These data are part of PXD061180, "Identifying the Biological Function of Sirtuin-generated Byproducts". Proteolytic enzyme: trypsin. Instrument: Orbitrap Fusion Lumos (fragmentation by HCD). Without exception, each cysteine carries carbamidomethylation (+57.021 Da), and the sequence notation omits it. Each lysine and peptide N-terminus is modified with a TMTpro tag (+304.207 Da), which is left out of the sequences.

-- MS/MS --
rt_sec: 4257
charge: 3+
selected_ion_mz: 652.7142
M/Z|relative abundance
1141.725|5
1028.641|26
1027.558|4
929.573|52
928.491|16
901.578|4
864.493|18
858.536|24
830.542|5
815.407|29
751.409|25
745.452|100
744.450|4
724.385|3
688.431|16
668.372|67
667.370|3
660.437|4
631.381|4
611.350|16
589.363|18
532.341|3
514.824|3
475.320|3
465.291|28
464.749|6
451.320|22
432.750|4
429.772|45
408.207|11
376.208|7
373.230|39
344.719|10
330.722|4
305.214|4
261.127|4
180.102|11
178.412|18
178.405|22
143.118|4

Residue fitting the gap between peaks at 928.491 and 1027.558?
The distance between the peaks is 99.067, which fits the residue mass of valine (V), 99.068.

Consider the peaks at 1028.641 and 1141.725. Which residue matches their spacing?
Here the gap is 113.084, a match for leucine or isoleucine (L/I) with its residue mass of 113.084.

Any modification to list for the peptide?
Yes. Present: oxidation on M11.

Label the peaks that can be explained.
451.320 y1 +K
611.350 y2 +C
668.372 y3 +G
815.407 y4 +M[+15.9949]
408.207 y4^2
928.491 y5 +I
464.749 y5^2
1027.558 y6 +V
475.320 b2 +GL
532.341 b3 +G
589.363 b4 +G
688.431 b5 +V
745.452 b6 +G
858.536 b7 +L
929.573 b8 +A
1028.641 b9 +V
1141.725 b10 +I
751.409 y4-CH4SO
376.208 y4-CH4SO^2
864.493 y5-CH4SO
432.750 y5-CH4SO^2
660.437 a5
830.542 a7
901.578 a8
631.381 parent-CH4SO^3
261.127 internal IM[+15.9949]
305.214 whole tag

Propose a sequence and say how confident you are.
{"GLGGVGLAVIM[+15.9949]GCK": 0.99}

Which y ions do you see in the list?
y1, y2, y3, y4, y5 and y6.

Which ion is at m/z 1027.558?
The peak at m/z 1027.558 is the ion y6, which here means the last 6 residues (VIMGCK), charge 1+.